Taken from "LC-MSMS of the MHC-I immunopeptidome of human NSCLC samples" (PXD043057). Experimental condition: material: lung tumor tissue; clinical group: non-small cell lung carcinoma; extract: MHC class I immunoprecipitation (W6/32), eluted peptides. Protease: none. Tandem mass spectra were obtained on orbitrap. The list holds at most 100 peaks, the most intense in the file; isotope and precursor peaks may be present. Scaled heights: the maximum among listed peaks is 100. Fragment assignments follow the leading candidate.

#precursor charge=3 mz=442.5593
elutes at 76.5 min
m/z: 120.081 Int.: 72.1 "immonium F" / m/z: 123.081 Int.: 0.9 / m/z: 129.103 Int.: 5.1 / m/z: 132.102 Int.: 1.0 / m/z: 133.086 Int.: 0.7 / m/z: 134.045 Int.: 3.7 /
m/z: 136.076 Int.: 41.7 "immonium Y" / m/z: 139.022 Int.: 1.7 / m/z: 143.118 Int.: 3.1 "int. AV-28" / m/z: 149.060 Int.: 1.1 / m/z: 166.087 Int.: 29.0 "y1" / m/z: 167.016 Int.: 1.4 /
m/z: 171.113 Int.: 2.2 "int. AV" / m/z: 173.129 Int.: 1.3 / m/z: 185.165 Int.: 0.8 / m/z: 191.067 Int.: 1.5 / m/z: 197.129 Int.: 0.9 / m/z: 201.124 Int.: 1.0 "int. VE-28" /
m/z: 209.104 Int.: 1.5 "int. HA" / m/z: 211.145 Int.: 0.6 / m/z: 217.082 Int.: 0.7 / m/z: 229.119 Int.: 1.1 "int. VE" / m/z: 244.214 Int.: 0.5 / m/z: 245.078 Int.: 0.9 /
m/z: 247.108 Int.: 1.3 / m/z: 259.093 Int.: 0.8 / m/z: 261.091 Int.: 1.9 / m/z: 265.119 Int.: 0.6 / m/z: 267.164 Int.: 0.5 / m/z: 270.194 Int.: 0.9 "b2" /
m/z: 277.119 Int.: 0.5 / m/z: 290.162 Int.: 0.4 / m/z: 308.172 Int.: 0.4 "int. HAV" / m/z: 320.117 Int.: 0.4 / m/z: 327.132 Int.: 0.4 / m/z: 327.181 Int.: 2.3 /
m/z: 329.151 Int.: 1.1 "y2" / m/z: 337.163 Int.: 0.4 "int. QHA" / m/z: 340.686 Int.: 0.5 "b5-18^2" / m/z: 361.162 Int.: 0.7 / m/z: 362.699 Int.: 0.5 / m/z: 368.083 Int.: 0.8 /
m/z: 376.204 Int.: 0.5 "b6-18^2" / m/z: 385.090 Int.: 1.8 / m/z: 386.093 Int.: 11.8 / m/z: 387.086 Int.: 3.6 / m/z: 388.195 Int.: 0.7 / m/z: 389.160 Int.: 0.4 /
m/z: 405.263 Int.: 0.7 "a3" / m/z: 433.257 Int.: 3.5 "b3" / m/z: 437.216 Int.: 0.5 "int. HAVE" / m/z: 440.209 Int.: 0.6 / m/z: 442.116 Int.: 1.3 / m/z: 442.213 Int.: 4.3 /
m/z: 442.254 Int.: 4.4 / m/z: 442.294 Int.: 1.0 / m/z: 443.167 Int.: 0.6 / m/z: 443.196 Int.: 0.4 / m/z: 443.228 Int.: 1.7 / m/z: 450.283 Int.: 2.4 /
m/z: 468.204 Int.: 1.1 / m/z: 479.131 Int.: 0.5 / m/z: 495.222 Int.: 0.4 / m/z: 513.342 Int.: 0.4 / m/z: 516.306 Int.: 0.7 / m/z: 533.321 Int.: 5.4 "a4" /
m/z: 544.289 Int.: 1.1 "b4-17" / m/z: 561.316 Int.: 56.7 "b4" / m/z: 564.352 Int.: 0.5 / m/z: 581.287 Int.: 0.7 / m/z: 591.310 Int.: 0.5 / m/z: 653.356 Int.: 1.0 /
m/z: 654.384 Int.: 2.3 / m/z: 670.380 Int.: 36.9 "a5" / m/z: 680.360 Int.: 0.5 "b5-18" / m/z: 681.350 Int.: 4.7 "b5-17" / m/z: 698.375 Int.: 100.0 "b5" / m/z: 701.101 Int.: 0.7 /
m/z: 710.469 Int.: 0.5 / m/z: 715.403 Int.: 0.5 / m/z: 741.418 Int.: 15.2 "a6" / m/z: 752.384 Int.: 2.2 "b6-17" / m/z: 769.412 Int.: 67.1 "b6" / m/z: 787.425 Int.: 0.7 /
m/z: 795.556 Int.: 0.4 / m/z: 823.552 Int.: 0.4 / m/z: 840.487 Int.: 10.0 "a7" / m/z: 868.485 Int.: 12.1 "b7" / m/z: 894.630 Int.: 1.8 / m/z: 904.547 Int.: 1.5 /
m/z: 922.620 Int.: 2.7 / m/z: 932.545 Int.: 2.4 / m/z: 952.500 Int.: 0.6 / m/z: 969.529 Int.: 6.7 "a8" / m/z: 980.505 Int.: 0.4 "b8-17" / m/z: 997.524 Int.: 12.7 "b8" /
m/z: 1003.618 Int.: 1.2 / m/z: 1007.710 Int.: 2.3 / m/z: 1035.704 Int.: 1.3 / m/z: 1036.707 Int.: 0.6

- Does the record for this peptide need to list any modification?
  No modification to report.

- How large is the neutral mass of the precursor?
  It is 1324.656 Da, since (m/z − 1.00728) × 3 gives that value.

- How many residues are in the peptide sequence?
  Length: 10 residues.

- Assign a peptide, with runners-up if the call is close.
  RLYQHAVEYF 99%

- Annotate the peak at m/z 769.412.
  m/z 769.412 corresponds to b6, i.e. the first 6 residues (RLYQHA), charge 1+.